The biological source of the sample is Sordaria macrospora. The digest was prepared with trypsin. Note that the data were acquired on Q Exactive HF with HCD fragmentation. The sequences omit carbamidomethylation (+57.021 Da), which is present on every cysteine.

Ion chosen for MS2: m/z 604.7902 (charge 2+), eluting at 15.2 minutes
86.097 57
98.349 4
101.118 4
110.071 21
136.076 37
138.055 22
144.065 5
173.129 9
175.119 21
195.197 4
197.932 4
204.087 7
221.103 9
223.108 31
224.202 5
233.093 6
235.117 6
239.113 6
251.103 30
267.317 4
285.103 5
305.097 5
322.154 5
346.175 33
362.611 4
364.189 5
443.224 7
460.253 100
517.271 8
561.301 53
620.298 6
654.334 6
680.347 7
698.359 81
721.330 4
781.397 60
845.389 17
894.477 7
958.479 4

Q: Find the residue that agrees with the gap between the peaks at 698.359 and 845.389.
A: The residue matching the gap of 147.030 is methionine (M) with oxidation, residue mass 147.035.

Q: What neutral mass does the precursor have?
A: Neutral mass = 2 × (m/z − 1.00728) = 1207.566 Da.

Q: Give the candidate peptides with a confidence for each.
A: YSIM(ox)HTPSTR (confidence 99%)

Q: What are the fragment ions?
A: {"175.119": "y1", "460.253": "y4", "561.301": "y5", "698.359": "y6", "845.389": "y7", "958.479": "y8", "251.103": "b2", "364.189": "b3", "443.224": "y4-NH3", "680.347": "y6-H2O", "781.397": "y7-CH4SO", "894.477": "y8-CH4SO", "233.093": "b2-H2O", "346.175": "b3-H2O", "223.108": "a2", "221.103": "internal HT-H2O", "239.113": "internal HT", "285.103": "internal M(ox)H", "86.097": "L/I immonium", "110.071": "H immonium", "136.076": "Y immonium"}

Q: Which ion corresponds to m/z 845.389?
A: m/z 845.389 is assigned as y7, that is, the last 7 residues (MHTPSTR), charge 1+.

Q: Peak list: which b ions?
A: b2 and b3.

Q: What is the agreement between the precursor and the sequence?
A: The deviation from the calculated m/z of 604.7901 is +0.2 ppm.